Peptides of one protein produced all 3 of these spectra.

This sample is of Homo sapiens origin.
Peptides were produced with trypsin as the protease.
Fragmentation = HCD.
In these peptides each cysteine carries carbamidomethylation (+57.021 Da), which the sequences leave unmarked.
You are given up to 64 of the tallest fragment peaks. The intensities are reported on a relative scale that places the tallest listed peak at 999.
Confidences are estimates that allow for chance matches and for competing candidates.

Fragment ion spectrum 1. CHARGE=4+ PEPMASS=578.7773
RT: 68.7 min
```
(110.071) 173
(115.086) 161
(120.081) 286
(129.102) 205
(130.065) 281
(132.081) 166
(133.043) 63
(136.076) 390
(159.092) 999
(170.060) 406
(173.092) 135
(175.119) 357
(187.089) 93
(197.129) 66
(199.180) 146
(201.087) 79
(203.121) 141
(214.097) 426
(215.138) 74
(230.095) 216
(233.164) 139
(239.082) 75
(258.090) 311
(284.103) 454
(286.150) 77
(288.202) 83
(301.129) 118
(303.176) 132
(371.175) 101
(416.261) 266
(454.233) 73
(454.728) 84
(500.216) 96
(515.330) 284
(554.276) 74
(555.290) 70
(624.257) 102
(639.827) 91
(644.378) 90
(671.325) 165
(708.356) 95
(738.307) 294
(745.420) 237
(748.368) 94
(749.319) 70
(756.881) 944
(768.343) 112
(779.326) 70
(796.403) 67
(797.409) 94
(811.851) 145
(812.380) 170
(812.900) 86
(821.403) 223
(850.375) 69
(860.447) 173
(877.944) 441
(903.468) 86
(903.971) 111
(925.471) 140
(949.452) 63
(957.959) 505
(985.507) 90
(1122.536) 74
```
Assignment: WNPCLEPHRFN(+0.98)DTEVLQR, probable
Matched peaks:
175.119 y1
303.176 y2
416.261 y3
515.330 y4
644.378 y5
745.420 y6
860.447 y7
1122.536 y9
639.827 y10^2+
708.356 y11^2+
756.881 y12^2+
821.403 y13^2+
877.944 y14^2+
957.959 y15^2+
671.325 y16^3+
301.129 b2
286.150 y2-17
748.368 y12-17^2+
949.452 y15-17^2+
284.103 b2-17
230.095 int PC-28
258.090 int PC
371.175 int PCL
500.216 int PCLE
768.343 int PHRFN(+0.98)D
110.071 immonium H
120.081 immonium F
133.043 immonium C(cam)
159.092 immonium W

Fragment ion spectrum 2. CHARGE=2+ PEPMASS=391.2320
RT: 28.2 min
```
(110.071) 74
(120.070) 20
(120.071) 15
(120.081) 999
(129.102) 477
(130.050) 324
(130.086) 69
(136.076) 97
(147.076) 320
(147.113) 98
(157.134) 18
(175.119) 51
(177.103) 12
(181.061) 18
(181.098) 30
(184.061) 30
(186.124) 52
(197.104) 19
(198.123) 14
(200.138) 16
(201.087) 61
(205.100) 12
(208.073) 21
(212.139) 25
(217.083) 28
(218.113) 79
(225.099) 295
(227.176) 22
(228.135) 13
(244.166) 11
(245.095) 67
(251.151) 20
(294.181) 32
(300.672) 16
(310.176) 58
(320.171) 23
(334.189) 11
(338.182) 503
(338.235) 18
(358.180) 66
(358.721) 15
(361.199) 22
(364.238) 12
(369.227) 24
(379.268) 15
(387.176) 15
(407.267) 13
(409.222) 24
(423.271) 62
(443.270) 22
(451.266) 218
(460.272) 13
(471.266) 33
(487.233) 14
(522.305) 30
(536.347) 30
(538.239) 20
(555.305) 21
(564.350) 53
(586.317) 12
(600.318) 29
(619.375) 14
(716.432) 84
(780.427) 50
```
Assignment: SHLIIAQ, probable
Matched peaks:
147.076 y1
218.113 y2
225.099 b2
338.182 b3
451.266 b4
564.350 b5
130.050 y1-17
201.087 y2-17
320.171 b3-18
197.104 a2
423.271 a4
110.071 immonium H

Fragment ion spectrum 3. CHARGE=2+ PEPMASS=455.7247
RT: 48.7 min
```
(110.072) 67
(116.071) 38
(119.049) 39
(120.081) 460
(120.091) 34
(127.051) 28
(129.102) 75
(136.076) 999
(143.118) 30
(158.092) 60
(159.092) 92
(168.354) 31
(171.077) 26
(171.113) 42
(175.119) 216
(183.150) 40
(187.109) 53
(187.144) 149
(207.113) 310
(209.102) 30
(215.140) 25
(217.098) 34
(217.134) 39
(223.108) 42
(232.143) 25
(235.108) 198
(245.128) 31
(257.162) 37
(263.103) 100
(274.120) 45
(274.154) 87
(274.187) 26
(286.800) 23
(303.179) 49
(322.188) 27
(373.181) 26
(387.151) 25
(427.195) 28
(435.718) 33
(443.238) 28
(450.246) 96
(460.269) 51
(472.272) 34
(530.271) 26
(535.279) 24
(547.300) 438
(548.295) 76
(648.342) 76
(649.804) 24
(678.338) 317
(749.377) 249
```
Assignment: FDTPFAGR, secure
Matched peaks:
175.119 y1
232.143 y2
303.179 y3
450.246 y4
547.300 y5
274.154 y5^2+
648.342 y6
263.103 b2
158.092 y1-17
530.271 y5-17
373.181 y7-18^2+
235.108 a2
120.081 immonium F

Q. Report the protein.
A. Biotinidase (BTD, P43251).

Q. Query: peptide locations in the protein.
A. WNPCLEPHRFNDTEVLQR (140-157), FDTPFAGR (232-239), SHLIIAQ (330-336).

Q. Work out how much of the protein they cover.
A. The sequence coverage is 33 of 543 residues, equal to 6%.